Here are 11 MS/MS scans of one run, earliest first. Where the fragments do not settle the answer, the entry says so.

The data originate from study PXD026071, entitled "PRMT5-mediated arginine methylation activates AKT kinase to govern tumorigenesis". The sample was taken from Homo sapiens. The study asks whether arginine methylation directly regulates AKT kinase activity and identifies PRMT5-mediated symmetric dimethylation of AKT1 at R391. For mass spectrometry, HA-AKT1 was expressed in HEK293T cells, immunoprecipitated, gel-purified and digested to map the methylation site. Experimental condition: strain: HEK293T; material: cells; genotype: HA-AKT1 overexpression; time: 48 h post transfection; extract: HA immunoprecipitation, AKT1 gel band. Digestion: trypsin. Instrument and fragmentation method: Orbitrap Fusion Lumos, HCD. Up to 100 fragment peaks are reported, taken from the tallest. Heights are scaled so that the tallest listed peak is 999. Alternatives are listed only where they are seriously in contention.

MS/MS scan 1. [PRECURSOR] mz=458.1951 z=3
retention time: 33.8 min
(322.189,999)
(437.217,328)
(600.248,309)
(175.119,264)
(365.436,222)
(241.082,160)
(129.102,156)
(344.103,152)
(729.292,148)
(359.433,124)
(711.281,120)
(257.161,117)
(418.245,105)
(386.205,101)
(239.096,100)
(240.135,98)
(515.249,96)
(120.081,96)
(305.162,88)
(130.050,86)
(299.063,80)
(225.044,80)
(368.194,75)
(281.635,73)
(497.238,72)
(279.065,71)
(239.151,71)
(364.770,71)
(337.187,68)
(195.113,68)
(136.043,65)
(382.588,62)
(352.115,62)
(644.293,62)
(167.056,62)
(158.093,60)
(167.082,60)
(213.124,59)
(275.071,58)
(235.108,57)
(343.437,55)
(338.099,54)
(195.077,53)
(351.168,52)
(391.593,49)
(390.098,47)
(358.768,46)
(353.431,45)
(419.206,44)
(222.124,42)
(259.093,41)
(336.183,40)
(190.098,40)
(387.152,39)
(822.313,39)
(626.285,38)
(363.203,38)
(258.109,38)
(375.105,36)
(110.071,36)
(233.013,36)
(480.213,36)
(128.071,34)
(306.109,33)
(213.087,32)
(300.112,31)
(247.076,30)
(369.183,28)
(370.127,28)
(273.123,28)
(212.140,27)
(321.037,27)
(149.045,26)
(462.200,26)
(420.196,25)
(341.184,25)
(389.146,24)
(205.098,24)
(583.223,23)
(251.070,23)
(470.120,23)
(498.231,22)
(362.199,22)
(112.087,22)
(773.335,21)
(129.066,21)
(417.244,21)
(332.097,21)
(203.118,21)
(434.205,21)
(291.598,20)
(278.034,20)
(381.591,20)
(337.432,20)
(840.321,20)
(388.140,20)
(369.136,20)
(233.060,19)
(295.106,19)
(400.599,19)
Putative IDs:
1) KQEEEEM[Dioxidation]DFR | 0.90
Monoisotopic mass: 1371.5613 Da; Source protein: RAC-alpha serine/threonine-protein kinase (AKT1, P31749); Residues: 112-121
Assignments:
imm. R-NH3	112.087
b2-H2O++	120.081
y1-NH3	158.093
y1	175.119
b2-H2O	239.151
b2-NH3	240.135
EE-H2O internal	241.082
M[Dioxidation]D-CO internal	251.070
b2	257.161
QE internal	258.109
EE internal	259.093
M[Dioxidation]D internal	279.065
y2-NH3	305.162
y2	322.189
b3-H2O	368.194
EEE-H2O internal	370.127
b3	386.205
QEE internal	387.152
EEE internal	388.140
y3-H2O	419.206
y3	437.217
b4-H2O	497.238
b4	515.249
y4-NH3	583.223
y4	600.248
b5-H2O	626.285
b5	644.293
y5-H2O	711.281
y5	729.292
b6	773.335
y6-H2O	840.321

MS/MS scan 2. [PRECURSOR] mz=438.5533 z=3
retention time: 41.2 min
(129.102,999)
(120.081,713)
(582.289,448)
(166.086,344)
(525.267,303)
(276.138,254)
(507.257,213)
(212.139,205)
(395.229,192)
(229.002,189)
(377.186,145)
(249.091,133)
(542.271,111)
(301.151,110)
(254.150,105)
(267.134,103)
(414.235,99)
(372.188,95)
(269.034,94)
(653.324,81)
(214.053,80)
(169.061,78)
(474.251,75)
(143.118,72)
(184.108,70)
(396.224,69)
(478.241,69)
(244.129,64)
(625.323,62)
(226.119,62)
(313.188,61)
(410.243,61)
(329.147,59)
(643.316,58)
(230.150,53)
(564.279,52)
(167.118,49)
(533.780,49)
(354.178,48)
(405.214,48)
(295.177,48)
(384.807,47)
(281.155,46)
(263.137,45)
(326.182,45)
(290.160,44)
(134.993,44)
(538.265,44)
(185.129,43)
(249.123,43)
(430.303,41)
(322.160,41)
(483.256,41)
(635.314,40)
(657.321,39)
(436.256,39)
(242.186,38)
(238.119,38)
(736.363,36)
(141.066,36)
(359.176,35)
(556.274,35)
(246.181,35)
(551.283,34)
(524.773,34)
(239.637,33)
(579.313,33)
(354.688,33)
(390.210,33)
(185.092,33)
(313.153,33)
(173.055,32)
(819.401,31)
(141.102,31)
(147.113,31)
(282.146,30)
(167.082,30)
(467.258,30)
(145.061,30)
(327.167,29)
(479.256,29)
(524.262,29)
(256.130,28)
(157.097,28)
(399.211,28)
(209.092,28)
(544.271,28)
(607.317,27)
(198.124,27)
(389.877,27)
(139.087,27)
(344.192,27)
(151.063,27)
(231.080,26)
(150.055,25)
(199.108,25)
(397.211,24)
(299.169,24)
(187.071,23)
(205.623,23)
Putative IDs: unassigned

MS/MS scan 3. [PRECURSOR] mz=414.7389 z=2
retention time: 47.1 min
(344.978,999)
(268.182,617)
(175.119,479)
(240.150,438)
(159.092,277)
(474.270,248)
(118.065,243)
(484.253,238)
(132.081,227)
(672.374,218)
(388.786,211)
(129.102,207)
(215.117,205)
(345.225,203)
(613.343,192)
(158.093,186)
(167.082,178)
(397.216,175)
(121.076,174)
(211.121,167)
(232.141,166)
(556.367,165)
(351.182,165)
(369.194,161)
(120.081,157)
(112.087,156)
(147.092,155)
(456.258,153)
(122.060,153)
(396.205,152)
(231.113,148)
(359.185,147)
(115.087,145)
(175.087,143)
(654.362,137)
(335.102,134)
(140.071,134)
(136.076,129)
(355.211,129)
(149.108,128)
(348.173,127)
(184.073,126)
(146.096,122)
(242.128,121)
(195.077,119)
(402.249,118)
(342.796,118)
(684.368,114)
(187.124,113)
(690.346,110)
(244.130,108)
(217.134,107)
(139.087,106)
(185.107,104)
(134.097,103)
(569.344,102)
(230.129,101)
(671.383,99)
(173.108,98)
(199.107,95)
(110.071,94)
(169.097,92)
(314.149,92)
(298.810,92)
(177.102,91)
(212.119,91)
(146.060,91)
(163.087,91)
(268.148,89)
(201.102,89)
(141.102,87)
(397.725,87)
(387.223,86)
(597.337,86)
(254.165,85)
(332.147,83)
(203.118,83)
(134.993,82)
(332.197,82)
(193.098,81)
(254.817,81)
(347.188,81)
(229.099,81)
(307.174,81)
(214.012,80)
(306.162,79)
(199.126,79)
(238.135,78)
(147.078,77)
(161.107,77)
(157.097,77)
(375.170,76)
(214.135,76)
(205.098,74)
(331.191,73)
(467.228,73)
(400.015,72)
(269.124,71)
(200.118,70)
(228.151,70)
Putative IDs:
1) [Formyl]-VARELGR | 0.90
Monoisotopic mass: 827.4614 Da; Source protein: GATOR2 complex protein WDR24 (WDR24, Q96S15); Residues: 436-442
Assignments:
imm. R-NH3	112.087
y1-NH3	158.093
y1	175.119
b2	199.107
y2-NH3	215.117
y2	232.141
y5-NH3++	307.174
y3	345.225
b3	355.211
y4-H2O	456.258
b4-NH3	467.228
y4	474.270
b4	484.253
a5	569.344
b5	597.337
y5-NH3	613.343
b6	654.362

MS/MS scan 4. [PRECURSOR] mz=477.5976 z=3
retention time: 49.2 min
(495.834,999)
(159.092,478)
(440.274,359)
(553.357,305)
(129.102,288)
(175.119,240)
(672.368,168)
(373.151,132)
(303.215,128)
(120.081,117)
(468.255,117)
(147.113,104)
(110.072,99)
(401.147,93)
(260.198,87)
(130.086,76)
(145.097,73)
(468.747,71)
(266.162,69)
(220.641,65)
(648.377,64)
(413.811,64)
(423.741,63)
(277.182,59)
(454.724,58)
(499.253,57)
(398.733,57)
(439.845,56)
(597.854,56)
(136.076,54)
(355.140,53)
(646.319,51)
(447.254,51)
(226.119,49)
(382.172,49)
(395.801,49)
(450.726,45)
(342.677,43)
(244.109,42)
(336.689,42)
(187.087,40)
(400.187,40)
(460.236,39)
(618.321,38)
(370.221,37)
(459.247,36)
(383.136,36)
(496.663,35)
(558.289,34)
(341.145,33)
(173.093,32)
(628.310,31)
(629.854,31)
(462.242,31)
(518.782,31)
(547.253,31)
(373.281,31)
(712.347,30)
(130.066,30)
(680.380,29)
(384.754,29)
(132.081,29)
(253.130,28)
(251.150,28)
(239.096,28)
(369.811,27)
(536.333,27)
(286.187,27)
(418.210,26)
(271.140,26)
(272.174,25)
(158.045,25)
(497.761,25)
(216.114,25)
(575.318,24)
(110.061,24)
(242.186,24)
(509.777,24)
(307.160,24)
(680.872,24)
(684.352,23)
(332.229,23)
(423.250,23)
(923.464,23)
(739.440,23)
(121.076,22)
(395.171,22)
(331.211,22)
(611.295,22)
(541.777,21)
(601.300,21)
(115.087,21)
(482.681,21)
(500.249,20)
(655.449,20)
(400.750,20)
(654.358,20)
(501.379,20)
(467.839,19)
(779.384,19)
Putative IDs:
1) [Formyl]-NKEVFIPQDGKK | 0.35
Assignments:
imm. F	120.081
y1-H2O	129.102
y1-NH3	130.086
b2++	136.076
y1	147.113
b2-H2O	253.130
b2	271.140
y3	332.229
y6++	336.689
b3-H2O	382.172
b3	400.187
y4	447.254
b4	499.253
y5-NH3	558.289
y5	575.318
a5	618.321
b5-H2O	628.310
b5	646.319
y6-H2O	654.358
y6	672.368

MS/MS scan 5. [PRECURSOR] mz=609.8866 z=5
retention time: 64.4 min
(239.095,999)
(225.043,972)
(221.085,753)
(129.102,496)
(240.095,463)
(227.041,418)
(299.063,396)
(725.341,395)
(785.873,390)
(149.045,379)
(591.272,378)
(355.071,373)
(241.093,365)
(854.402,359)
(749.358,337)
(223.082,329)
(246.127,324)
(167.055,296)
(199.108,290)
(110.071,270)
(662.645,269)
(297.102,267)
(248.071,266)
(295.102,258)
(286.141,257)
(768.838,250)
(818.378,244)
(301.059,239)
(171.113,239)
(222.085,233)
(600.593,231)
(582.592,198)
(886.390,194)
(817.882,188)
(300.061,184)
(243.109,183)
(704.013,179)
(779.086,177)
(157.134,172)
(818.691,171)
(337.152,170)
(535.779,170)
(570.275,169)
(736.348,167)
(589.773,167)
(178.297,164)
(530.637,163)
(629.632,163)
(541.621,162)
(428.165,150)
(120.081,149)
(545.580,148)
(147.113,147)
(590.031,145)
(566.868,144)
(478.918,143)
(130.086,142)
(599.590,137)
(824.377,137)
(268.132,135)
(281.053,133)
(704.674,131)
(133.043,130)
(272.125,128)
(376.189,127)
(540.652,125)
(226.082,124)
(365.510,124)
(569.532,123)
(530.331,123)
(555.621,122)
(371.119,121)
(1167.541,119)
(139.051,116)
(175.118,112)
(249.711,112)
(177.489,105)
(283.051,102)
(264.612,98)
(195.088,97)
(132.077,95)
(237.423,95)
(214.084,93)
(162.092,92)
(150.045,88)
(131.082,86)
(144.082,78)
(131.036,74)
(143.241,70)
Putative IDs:
1) [Formyl]-AVSC[Carbamidomethyl]LNQASTTLHVNC[Carbamidomethyl]SHC[Carbamidomethyl]KRPM[Oxidation]SSR | 0.30
Assignments:
imm. H	110.071
imm. C(cam)	133.043
a2	171.113
y1	175.118
b2	199.108
y4-NH3++	240.095
b3-H2O	268.132
b3	286.141
b4-H2O	428.165
y13+++	545.580
y14+++	591.272
y16+++	662.645
y18+++	725.341
y6	749.358
y13-CH4SO++	785.873
y13++	817.882
b21+++	818.378
y14-CH4SO++	854.402
y14++	886.390

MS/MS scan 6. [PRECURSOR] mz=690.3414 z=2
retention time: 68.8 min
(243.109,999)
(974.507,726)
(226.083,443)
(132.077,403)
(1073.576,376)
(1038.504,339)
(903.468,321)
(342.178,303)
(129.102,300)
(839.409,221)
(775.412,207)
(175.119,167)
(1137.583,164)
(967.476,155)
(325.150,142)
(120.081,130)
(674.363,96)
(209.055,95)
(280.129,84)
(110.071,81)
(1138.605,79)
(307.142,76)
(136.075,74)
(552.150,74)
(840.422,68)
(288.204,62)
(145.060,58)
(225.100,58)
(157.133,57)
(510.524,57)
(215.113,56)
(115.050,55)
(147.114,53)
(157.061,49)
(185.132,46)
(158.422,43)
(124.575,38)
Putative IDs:
1) NQVAQTW[Dioxidation]TMLR | 0.45
2) NQVAQTWTM[Dioxidation]LR | 0.40
The doubt is over which residue is modified.
Source protein: GATOR2 complex protein WDR24 (WDR24, Q96S15); Residues: 443-453
Assignments (best match):
y1	175.119
a2	215.113
b2-H2O	225.100
b2-NH3	226.083
b2	243.109
y2	288.204
b3-NH3	325.150
b3	342.178
y6	839.409
y7	967.476
y8	1038.504
y9	1137.583

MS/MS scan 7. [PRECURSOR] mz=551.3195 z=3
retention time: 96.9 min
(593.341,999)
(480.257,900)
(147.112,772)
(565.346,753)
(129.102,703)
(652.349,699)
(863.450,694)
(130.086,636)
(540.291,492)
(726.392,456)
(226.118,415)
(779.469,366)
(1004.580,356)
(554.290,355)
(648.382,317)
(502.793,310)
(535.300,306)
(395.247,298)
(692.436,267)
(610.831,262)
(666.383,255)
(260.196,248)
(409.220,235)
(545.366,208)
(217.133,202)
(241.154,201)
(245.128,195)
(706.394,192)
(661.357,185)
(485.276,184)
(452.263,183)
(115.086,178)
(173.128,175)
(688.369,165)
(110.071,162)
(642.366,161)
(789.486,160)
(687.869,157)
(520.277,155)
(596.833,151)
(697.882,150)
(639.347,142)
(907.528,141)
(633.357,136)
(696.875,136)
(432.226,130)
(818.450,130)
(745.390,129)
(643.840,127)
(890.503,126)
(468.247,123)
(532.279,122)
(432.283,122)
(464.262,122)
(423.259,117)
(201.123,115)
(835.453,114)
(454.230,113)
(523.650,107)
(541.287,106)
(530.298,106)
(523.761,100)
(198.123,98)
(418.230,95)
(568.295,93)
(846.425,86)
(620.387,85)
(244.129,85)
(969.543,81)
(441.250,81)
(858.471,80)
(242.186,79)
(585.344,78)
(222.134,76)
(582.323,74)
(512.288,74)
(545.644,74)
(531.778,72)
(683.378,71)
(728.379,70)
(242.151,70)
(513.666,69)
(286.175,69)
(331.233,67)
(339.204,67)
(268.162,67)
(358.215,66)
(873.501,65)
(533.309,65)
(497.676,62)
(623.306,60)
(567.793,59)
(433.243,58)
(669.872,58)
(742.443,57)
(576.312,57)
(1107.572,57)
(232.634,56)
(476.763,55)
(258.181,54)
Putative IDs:
1) [Formyl]-VLQNSRHPFLTALK | 0.85
Monoisotopic mass: 1650.9206 Da; Source protein: RAC-alpha serine/threonine-protein kinase (AKT1, P31749); Residues: 201-214
Assignments:
imm. H	110.071
y1-H2O	129.102
y1-NH3	130.086
y1	147.112
b2	241.154
y2-H2O	242.186
y2	260.196
LTA internal	286.175
y3	331.233
PFL internal	358.215
y7++	395.247
b7++	432.226
y4	432.283
FLTA internal	433.243
PFLTA internal	530.298
y9-NH3++	533.309
y5	545.366
p-NH3+++	545.644
b9++	554.290
y10++	585.344
b10++	610.831
y11-H2O++	633.357
y11++	642.366
b11-H2O++	652.349
b11++	661.357
b12-H2O++	687.869
b12-NH3++	688.369
y6	692.436
b12++	696.875
y12-NH3++	697.882
y12++	706.394
b6	726.392
y7	789.486
a7	835.453
b7-NH3	846.425
b7	863.450
b9	1107.572

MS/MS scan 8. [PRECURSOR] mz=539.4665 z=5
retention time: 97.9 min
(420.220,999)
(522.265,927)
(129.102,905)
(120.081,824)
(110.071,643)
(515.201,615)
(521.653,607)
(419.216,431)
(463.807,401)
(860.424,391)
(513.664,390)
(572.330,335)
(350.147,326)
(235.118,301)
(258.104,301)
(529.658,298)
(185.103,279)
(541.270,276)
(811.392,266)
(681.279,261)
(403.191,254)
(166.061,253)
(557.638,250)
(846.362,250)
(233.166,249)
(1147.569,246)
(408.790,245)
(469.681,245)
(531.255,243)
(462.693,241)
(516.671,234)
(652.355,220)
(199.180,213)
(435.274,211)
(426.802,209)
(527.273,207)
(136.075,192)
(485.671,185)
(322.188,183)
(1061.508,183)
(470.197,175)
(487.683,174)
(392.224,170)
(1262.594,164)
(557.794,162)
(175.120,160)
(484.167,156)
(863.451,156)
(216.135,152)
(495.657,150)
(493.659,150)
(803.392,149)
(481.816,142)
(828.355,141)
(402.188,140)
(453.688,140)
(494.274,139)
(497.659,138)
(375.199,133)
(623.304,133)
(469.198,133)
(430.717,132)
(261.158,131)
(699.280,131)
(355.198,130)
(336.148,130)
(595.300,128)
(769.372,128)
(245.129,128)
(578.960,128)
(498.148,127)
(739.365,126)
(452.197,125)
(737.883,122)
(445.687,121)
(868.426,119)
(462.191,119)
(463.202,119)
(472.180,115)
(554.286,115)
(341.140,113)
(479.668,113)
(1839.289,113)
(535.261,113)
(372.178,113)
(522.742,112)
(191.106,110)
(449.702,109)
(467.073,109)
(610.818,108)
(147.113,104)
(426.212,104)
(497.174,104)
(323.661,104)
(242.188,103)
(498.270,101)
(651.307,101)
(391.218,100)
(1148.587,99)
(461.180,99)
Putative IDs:
1) [Formyl]-HPHDPSFLLSGSKDSSLC[Carbamidomethyl]QHLFR | 0.75
Assignments:
imm. H	110.071
imm. F	120.081
b1	166.061
y1	175.120
a2	235.118
b4++	258.104
y2	322.188
b6-H2O++	341.140
b6++	350.147
a3	372.178
y6++	430.717
y3	435.274
b4	515.201
y8-NH3++	522.265
y14+++	541.270
y4	572.330
y15+++	578.960
b6-H2O	681.279
b6	699.280
y12++	739.365
y14++	811.392
b7-H2O	828.355
b7	846.362
y6	860.424
y9	1147.569
y10	1262.594

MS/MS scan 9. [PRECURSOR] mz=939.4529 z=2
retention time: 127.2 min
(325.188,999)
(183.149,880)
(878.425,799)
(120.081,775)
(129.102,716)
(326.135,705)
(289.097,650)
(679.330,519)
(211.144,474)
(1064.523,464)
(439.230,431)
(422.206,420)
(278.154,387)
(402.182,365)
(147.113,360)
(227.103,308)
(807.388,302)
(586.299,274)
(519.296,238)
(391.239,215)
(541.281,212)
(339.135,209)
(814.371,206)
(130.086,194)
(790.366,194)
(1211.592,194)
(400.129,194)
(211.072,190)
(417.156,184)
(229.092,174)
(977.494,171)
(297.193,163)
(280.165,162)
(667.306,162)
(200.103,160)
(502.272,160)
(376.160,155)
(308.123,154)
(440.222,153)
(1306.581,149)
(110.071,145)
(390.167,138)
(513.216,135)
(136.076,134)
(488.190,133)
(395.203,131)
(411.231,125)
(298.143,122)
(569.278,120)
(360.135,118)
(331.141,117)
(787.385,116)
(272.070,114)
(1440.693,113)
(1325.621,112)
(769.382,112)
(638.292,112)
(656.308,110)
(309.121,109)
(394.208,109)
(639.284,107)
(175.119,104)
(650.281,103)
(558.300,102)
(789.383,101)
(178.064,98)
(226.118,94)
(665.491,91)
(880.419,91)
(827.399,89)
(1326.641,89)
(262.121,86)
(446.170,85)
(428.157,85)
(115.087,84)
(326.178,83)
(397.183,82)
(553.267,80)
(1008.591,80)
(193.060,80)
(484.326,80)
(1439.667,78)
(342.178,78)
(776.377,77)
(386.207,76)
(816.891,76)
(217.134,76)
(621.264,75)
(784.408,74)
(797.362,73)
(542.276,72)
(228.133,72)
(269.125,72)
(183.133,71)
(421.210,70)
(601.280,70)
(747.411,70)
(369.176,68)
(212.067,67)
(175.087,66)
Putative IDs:
1) [Formyl]-EAPLNNFSVAQC[Carbamidomethyl]QLMK | 0.75
Assignments:
imm. F	120.081
y1-H2O	129.102
y1-NH3	130.086
y1	147.113
b2-H2O	211.072
y2	278.154
a3	298.143
b3-H2O	308.123
PLN internal	325.188
b3	326.135
LNN internal	342.178
AQC[Carbamidomethyl] internal	360.135
NNF internal	376.160
SVAQ internal	386.207
y3	391.239
C[Carbamidomethyl]QL internal	402.182
QC[Carbamidomethyl]Q internal	417.156
b4-H2O	421.210
PLNN internal	439.230
AQC[Carbamidomethyl]Q internal	488.190
y4-NH3	502.272
y4	519.296
b5	553.267
PLNNF internal	586.299
b6-NH3	650.281
b6	667.306
y5	679.330
y6-NH3	790.366
y6	807.388
b7	814.371
y14-NH3++	816.891
y7	878.425
y8	977.494
y9	1064.523
y10	1211.592
y11	1325.621
y12	1439.667

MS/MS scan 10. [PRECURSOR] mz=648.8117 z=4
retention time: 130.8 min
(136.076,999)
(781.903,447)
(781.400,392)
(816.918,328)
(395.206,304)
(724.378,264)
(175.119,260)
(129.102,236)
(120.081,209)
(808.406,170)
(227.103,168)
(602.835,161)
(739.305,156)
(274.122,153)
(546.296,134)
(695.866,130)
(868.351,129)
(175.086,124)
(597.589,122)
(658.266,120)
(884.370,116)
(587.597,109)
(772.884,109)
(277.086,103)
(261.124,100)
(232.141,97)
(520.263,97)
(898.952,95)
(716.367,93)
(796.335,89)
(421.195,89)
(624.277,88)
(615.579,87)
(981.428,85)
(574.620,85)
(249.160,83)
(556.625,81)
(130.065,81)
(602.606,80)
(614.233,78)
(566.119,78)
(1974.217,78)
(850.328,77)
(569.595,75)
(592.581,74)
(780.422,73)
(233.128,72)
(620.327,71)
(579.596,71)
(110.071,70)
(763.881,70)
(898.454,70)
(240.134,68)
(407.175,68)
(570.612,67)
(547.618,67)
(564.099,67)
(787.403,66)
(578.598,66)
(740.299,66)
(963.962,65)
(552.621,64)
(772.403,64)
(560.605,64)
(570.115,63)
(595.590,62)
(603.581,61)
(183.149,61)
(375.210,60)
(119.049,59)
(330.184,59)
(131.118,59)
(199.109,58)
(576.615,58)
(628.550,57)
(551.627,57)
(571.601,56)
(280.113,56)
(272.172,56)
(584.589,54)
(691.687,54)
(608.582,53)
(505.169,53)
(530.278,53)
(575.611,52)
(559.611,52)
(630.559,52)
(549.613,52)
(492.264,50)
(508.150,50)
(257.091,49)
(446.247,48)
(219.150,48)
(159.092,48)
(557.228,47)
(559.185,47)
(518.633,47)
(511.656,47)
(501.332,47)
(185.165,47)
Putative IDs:
1) LC[Carbamidomethyl]FVM[Oxidation]EYANGGELFFHLSRER selected as M+1 | 0.99
Monoisotopic mass: 2590.2097 Da
Assignments:
imm. H	110.071
imm. F	120.081
imm. Y	136.076
y1	175.119
b2	274.122
C[Carbamidomethyl]FV internal	407.175
b3	421.195
a4	492.264
b4	520.263
y4-NH3	530.278
y8++	546.296
y9++	602.835
y11++	695.866
y12++	724.378
y13-H2O++	772.403
y13-NH3++	772.884
y6-NH3	780.422
y13++	781.400
y13++ isotope	781.903
b6	796.335
y14-NH3++	808.406
y14++	816.918
y15++	898.454
y15++ isotope	898.952

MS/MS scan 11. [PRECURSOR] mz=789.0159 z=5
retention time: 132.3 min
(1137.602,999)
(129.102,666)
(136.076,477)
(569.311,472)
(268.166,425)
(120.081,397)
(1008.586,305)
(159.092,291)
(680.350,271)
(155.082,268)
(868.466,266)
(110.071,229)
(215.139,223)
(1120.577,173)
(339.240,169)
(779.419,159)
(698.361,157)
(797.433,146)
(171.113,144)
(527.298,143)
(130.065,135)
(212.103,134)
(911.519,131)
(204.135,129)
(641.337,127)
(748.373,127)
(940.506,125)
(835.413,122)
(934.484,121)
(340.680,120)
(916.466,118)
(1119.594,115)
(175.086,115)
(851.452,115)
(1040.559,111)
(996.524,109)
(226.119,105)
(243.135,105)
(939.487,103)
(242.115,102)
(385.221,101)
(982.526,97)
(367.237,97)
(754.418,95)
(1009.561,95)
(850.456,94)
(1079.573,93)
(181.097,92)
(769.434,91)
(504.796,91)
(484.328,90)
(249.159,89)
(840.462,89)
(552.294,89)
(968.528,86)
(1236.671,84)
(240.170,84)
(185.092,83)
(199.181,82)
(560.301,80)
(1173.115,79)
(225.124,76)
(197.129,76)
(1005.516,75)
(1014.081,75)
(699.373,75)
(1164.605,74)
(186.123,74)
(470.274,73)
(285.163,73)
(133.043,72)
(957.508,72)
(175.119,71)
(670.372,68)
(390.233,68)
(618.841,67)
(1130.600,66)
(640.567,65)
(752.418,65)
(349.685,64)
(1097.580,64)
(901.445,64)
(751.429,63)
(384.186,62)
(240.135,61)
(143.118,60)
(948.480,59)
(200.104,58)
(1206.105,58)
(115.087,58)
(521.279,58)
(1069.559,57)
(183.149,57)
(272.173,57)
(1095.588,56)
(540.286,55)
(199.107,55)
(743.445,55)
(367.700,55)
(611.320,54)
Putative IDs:
1) ELGRNQVAQTWTM[Oxidation]LRIIYC[Carbamidomethyl]SPGLVPTANLNHSVGK selected as M+1 | 0.70
2) ELGRNQVAQTW[Oxidation]TMLRIIYC[Carbamidomethyl]SPGLVPTANLNHSVGK selected as M+1 | 0.30
The doubt is over which residue is modified.
Source protein: GATOR2 complex protein WDR24 (WDR24, Q96S15); Residues: 439-473
Assignments (best match):
imm. H	110.071
y1-H2O	129.102
imm. C(cam)	133.043
imm. Y	136.076
LG-CO internal	143.118
PG internal	155.082
imm. W	159.092
LG internal	171.113
PT-H2O internal	181.097
SP internal	185.092
y2-H2O	186.123
VP internal	197.129
PT internal	199.107
AQ internal	200.104
y2	204.135
a2	215.139
b2-H2O	225.124
SPG internal	242.115
b2	243.135
PGL internal	268.166
b6-H2O++	340.680
b6++	349.685
PGLV internal	367.237
PTAN internal	384.186
y4	390.233
y5	527.298
b10-H2O++	540.286
b5-H2O	552.294
y11-H2O++	560.301
y11++	569.311
PTANLN internal	611.320
y12++	618.841
y6	641.337
b6-H2O	680.350
b6	698.361
y15++	752.418
y7	754.418
a7	769.434
b7-H2O	779.419
b7	797.433
b8-H2O	850.456
b8-NH3	851.452
b8	868.466
b16++	957.508
a9	968.528
b9	996.524
y10	1040.559
b10-H2O	1079.573
b18++	1095.588
b10	1097.580
y11-H2O	1119.594
y11-NH3	1120.577
y11	1137.602
y12	1236.671